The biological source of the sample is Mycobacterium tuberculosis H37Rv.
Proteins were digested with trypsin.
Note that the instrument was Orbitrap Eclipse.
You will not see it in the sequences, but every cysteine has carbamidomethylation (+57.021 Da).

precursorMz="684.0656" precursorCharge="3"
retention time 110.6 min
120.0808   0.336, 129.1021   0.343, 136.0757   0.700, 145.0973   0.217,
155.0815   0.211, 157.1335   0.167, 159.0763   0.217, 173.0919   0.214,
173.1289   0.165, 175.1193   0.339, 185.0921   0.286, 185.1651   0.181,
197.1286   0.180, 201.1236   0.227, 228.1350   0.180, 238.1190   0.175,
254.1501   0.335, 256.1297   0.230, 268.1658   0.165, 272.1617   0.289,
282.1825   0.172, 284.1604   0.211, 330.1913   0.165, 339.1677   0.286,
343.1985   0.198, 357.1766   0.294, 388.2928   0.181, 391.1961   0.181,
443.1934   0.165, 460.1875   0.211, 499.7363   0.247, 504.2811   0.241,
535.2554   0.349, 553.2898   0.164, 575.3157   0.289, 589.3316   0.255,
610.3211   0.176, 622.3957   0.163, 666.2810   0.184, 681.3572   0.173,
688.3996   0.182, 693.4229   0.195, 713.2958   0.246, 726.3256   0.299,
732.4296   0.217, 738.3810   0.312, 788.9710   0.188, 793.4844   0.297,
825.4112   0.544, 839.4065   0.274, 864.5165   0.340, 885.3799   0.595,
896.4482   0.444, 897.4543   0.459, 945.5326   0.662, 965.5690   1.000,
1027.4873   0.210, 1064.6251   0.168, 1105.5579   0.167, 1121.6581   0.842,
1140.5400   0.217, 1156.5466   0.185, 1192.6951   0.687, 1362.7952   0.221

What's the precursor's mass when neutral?
The expression (m/z − 1.00728) × 3 evaluates to 2049.175 Da.

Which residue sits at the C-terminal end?
Lysine [K].

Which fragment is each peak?
* 388.29 = y3
* 793.48 = y6
* 864.52 = y7
* 965.57 = y8
* 1121.66 = y10
* 1192.70 = y11
* 1362.80 = y13
* 732.43 = y14++
* 788.97 = y15++
* 173.09 = b2
* 129.10 = y1-H2O
* 155.08 = b2-H2O
* 256.13 = b3-H2O
* 357.18 = b4-H2O
* 145.10 = a2
* 254.15 = internal ITG-H2O
* 272.16 = internal ITG
* 343.20 = internal TGLA
* 136.08 = Imm-Y

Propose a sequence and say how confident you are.
ATTTVITGLAGVTAYEILKK (confidence 0.99)
Probable co-eluting peptide: QVLPALAAEGAMASYALSER (3+, m/z 683.35): y1 175.12, b2 228.14, y3 391.20, y4 504.28, y5 575.32, b6 622.40, y6 738.38, y7 825.41, y8 896.45, y9 1027.49